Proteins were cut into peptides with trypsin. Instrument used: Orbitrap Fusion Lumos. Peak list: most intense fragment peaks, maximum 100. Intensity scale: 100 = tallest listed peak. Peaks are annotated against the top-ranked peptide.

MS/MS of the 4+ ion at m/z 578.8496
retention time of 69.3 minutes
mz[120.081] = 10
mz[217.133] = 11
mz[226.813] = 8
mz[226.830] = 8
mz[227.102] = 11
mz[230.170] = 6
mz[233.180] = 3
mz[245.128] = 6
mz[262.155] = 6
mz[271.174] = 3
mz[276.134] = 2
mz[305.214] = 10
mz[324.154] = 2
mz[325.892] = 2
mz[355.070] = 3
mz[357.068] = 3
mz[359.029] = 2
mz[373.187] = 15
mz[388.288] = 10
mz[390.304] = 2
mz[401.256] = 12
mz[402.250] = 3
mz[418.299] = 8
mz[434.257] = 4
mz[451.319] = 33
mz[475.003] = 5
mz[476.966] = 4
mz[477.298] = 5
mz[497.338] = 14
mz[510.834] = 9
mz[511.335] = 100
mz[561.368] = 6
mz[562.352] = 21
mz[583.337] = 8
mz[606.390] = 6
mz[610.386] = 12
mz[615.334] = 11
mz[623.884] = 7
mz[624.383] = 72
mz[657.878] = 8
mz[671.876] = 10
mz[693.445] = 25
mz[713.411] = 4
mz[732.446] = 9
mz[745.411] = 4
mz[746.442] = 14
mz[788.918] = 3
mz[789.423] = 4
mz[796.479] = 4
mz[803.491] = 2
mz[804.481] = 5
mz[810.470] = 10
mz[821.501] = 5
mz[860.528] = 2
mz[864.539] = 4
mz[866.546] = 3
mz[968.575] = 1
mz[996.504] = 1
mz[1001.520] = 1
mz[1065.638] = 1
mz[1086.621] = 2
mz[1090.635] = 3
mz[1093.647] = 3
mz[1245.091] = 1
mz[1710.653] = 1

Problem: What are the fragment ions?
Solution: 451.32 [y1]; 693.45 [y3]; 821.50 [y4]; 968.58 [y5]; 1065.64 [y6]; 418.30 [b1]; 511.34 [b4^2]; 624.38 [b6^2]; 746.44 [b8^2]; 810.47 [b9^2]; 562.35 [y2-H2O]; 803.49 [y4-H2O]; 804.48 [y4-NH3]; 402.25 [y4-H2O^2]; 390.30 [a1]; 561.37 [a3]; 217.13 [internal-PF-CO]; 227.10 [internal-PE]; 245.13 [internal-PF]; 276.13 [internal-FQ]; 324.15 [internal-PEP]; 373.19 [internal-PFQ]; 120.08 [immonium F]; 305.21 [intact tag]

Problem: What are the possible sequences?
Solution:
1. (+304.21)-LNGK(+304.21)PEPFQLEK(+304.21) 99%

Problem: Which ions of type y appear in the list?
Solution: y1, y3, y4, y5 and y6.

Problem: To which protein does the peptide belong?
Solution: Putative pseudouridylate synthase (Bd3264, Q6MIA3), residues 118 to 129.

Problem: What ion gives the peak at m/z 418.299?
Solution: What appears at m/z 418.299 is b1, namely the first residue (L), charge 1+.